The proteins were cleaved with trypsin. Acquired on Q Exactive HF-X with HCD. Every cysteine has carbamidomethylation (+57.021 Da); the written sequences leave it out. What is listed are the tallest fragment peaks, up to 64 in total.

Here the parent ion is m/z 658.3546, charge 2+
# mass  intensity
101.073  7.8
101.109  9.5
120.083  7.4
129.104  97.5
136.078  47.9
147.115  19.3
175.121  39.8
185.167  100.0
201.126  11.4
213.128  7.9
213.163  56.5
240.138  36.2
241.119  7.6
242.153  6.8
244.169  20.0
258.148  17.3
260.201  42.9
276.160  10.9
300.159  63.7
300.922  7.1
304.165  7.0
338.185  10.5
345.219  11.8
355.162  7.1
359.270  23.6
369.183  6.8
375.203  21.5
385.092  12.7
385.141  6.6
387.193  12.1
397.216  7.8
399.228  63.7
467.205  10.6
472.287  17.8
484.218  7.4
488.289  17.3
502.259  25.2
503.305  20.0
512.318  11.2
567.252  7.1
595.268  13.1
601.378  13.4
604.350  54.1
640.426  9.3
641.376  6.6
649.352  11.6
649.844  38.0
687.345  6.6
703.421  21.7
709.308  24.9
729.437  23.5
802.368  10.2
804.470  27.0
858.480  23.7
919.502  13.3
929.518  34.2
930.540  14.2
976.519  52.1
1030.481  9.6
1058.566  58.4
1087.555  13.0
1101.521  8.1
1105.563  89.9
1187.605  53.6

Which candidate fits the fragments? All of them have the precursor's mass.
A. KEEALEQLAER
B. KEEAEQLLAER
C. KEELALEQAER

Candidate B.

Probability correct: 0.99
Annotation: 175.121: y1, 304.165: y2, 375.203: y3, 488.289: y4, 601.378: y5, 729.437: y6, 858.480: y7, 929.518: y8, 1058.566: y9, 1187.605: y10, 258.148: b2, 387.193: b3, 240.138: b2-H2O, 241.119: b2-NH3, 369.183: b3-H2O, 101.109: a1, 649.352: precursor-H2O 2+, 649.844: precursor-NH3 2+, 101.073: imm(Q)